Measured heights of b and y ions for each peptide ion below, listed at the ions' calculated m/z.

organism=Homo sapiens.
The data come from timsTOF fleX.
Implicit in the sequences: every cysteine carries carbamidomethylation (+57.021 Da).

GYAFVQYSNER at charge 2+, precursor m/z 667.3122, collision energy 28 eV
221.092(282)(b2) 292.129(47)(b3) 418.204(340)(y3) 439.198(471)(b4)
505.237(476)(y4) 538.266(638)(b5) 666.325(361)(b6) 668.300(580)(y5)
796.358(999)(y6) 829.388(282)(b7) 895.427(784)(y7) 916.420(120)(b8)
1042.495(617)(y8) 1113.532(382)(y9)

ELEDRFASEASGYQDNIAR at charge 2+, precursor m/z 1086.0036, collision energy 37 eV
473.283(999)(y4) 1023.485(525)(y9) 1077.485(656)(b9) 1235.554(898)(b11)
1310.597(434)(y12)

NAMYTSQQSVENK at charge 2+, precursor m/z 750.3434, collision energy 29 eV
480.191(392)(b4) 576.299(999)(y5) 581.239(309)(b5) 832.416(761)(y7)
919.448(820)(y8) 1011.420(476)(b9) 1020.496(476)(y9) 1183.559(500)(y10)
1239.531(297)(b11) 1314.599(523)(y11)

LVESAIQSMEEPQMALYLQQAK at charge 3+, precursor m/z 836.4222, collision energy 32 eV
346.208(362)(y3) 375.711(217)(y6^2+) 432.253(595)(y7^2+) 474.267(694)(y4)
500.271(456)(b5) 533.292(476)(y9^2+) 587.351(290)(y5) 613.356(756)(b6)
645.847(999)(y11^2+) 710.369(373)(y12^2+) 741.414(274)(b7) 750.414(658)(y6)
774.890(388)(y13^2+) 828.446(336)(b8) 840.410(616)(y14^2+) 863.499(554)(y7)
883.926(321)(y15^2+) 934.536(295)(y8) 947.956(445)(y16^2+) 959.487(238)(b9)
1004.498(264)(y17^2+) 1065.576(212)(y9) 1083.532(435)(y19^2+) 1088.529(62)(b10)
1148.053(336)(y20^2+) 1217.572(554)(b11) 1290.688(217)(y11) 1314.625(191)(b12)
1442.683(248)(b13)

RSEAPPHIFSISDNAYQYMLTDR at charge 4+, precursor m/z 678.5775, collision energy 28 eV
290.146(472)(y2) 373.183(179)(b3) 388.196(413)(b7^2+) 391.194(250)(y3)
444.220(228)(b4) 444.738(483)(b8^2+) 504.278(516)(y4) 541.273(119)(b5)
545.255(548)(y8^2+) 561.788(532)(b10^2+) 618.330(386)(b11^2+) 635.318(782)(y5)
661.846(472)(b12^2+) 719.360(423)(b13^2+) 775.385(255)(b7) 776.381(793)(b14^2+)
795.367(271)(y13^2+) 798.381(570)(y6) 811.900(999)(b15^2+) 888.469(233)(b8)
893.431(456)(b16^2+) 926.440(228)(y7) 957.461(445)(b17^2+) 1038.992(461)(b18^2+)
1089.503(282)(y8) 1104.513(141)(b19^2+) 1160.541(206)(y9)

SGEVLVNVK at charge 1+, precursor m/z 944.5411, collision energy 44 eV
274.103(470)(b3) 360.224(479)(y3) 373.172(495)(b4) 459.293(730)(y4)
486.256(999)(b5) 585.324(529)(b6) 699.367(403)(b7) 798.436(369)(b8)
857.509(596)(y8)

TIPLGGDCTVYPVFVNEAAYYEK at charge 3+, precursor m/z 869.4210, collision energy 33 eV
439.219(976)(y3) 494.225(999)(y8^2+) 539.319(976)(b6) 543.759(116)(y9^2+)
617.293(976)(y10^2+) 715.354(999)(y12^2+) 987.442(488)(y8) 1014.492(801)(b10)
1086.510(779)(y9)